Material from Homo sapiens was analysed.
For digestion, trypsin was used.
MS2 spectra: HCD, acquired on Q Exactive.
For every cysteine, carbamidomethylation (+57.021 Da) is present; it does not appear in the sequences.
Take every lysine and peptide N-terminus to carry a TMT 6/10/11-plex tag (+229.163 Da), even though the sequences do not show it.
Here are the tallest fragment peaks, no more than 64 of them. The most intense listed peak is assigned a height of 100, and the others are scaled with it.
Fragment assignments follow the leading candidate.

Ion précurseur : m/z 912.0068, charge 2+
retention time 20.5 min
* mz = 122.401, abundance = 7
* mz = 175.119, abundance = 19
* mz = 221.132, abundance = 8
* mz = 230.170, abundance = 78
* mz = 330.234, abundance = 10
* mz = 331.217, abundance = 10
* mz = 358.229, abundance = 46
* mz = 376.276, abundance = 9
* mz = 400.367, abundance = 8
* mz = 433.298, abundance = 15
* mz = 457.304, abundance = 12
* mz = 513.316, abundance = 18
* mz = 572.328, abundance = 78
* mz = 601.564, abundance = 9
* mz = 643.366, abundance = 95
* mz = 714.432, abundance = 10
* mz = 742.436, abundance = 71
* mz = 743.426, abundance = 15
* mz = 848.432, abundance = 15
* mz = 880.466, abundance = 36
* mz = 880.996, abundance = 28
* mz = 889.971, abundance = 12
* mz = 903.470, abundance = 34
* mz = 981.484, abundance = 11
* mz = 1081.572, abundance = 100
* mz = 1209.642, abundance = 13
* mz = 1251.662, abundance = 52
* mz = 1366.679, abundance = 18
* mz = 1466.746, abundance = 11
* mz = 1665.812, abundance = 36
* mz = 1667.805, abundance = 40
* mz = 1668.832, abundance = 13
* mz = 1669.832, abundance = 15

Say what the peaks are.
- y_1 +R, 175.119
- y_4 +PIQ, 513.316
- y_12, 1251.662
- b_1 +Q, 358.229
- b_2 +V, 457.304
- b_3 +D, 572.328
- b_4 +A, 643.366
- b_5 +V, 742.436
- b_9, 1081.572
- b_10 +Q, 1209.642
- a_1, 330.234
- a_5, 714.432
- intact tag, 230.170

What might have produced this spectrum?
QVDAVPANGQTPIQR - firm